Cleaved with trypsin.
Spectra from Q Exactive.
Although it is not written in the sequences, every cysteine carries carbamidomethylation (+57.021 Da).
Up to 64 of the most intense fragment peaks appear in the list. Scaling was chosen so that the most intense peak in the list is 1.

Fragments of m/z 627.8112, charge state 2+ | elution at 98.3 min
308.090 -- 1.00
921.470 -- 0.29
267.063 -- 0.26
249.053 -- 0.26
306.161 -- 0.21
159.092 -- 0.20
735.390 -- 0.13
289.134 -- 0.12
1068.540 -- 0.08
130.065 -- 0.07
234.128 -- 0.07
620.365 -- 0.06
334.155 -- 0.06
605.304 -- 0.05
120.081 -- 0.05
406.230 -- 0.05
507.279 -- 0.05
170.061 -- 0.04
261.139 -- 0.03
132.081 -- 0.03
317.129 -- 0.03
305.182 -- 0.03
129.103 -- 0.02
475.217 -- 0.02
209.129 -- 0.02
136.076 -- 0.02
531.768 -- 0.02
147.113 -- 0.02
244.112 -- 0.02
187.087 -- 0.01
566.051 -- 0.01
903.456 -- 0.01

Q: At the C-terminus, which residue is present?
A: K, that is, lysine.

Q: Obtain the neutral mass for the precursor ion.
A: The neutral mass is 1253.608 Da, from (m/z − 1.00728) × 2.

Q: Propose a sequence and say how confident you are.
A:
1) WFWDLTTGTK - near certain

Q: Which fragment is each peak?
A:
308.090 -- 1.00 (unknown)
921.470 -- 0.29 (y(8))
267.063 -- 0.26 (unknown)
249.053 -- 0.26 (unknown)
306.161 -- 0.21 (a(2))
159.092 -- 0.20 (immonium W)
735.390 -- 0.13 (y(7))
289.134 -- 0.12 (unknown)
1068.540 -- 0.08 (y(9))
130.065 -- 0.07 (unknown)
234.128 -- 0.07 (unknown)
620.365 -- 0.06 (y(6))
334.155 -- 0.06 (b(2))
605.304 -- 0.05 (unknown)
120.081 -- 0.05 (immonium F)
406.230 -- 0.05 (y(4))
507.279 -- 0.05 (y(5))
170.061 -- 0.04 (unknown)
261.139 -- 0.03 (unknown)
132.081 -- 0.03 (unknown)
317.129 -- 0.03 (unknown)
305.182 -- 0.03 (y(3))
129.103 -- 0.02 (y(1)-H2O)
475.217 -- 0.02 (unknown)
209.129 -- 0.02 (unknown)
136.076 -- 0.02 (unknown)
531.768 -- 0.02 (unknown)
147.113 -- 0.02 (y(1))
244.112 -- 0.02 (unknown)
187.087 -- 0.01 (unknown)
566.051 -- 0.01 (unknown)
903.456 -- 0.01 (y(8)-H2O)

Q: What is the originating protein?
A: Hemopexin (HPX, P20058, Oryctolagus cuniculus), residues 170 to 179 (not unique: other genes encoding it, 1).

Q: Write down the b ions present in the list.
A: b2.